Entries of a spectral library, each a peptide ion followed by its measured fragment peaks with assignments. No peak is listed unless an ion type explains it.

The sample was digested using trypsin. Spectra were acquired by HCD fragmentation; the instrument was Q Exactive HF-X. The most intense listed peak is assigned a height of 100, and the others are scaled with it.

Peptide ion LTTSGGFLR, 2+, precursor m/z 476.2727
120.083	4	imm F
145.063	1	int SG
161.094	7	int TS-CO
171.079	3	int TS-H2O
175.123	11	y1
185.094	5	int TT-H2O
187.146	50	a2
189.089	5	int TS
197.131	17	b2-H2O
203.106	4	int TT
215.142	26	b2
233.168	3	int FL-CO
261.162	1	int FL
262.122	1	int GGF
271.180	4	y2-NH3
288.208	2	y2
298.179	9	b3-H2O
318.680	2	y6^2
360.200	11	y7-H2O^2
385.212	2	b4-H2O
418.248	2	y3-NH3
435.278	3	y3
492.300	11	y4
532.296	2	y5-NH3
549.321	36	y5
618.344	2	y6-H2O
619.329	1	y6-NH3
636.354	54	y6
719.392	4	y7-H2O
720.383	3	y7-NH3
737.403	100	y7
820.439	2	y8-H2O
838.451	30	y8
Chance of being right: 99%